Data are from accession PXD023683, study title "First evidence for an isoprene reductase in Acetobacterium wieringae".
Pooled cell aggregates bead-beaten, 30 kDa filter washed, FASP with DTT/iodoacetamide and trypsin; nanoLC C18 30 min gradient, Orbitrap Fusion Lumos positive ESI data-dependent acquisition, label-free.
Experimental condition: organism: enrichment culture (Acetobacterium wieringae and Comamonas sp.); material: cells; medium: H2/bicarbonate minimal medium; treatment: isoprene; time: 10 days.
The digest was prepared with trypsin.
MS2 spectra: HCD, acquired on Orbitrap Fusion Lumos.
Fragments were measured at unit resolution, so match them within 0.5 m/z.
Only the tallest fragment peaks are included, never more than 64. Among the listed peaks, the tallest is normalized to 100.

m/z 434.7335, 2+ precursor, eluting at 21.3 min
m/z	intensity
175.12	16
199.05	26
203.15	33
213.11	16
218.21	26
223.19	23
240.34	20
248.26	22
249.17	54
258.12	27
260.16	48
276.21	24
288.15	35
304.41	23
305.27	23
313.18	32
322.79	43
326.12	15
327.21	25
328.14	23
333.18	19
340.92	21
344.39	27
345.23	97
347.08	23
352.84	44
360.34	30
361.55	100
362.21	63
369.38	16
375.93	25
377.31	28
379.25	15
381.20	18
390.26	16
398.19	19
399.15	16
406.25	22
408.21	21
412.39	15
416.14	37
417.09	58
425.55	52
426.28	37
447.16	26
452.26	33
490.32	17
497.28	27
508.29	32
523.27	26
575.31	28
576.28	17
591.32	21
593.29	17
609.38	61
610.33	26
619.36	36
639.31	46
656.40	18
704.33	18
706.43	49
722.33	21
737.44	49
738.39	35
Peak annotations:
y2	248.26
y3	345.23
y4	508.29
y5	609.38
y6	737.44
y6(2+)	369.38
b2	260.16
b6	722.33
y3-H2O	327.21
y4-H2O	490.32
y5-H2O	591.32
b6-H2O	704.33
a3	333.18
precursor-H2O(2+)	425.55
y5 13C	610.33
Potential peptides:
- MKTYPTK, near certain
Mods: none
Calculated monoisotopic mass: 867.4524 Da
Share of listed intensity explained: 27%
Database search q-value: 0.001
Neutral mass: 867.452 Da
Order taken from the database: none